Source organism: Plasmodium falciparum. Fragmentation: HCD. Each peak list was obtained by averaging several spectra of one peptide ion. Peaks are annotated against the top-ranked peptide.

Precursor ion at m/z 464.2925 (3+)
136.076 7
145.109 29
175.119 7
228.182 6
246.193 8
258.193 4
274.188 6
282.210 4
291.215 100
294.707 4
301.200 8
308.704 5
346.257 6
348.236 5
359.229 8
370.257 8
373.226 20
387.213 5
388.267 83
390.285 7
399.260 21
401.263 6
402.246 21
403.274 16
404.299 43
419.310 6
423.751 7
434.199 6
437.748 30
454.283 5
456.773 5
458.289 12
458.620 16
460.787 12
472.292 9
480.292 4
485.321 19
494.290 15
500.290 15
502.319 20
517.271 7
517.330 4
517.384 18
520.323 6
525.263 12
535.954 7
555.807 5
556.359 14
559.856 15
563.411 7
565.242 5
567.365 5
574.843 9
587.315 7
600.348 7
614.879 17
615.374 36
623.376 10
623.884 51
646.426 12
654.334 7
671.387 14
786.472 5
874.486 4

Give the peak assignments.
tag ion at 145.109; y1-NH3 at 274.188; y1 at 291.215; b3^2 at 308.704; b4^2 at 373.226; y2 at 404.299; b5^2 at 437.748; precursor-H2O^3 at 458.289; precursor-NH3^3 at 458.620; b6^2 at 494.290; y3 at 517.384; y7^2 at 559.856; y4 at 646.426; b5 at 874.486

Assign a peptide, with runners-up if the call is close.
(+144.10)-QK(+144.10)AEELLK(+144.10)
Confidence in the match: confident
Lower-ranked matches: n/a

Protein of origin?
Flap endonuclease 1 (FEN1, Q7K734), residues 107 to 114.

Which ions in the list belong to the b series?
b3, b4, b5 and b6.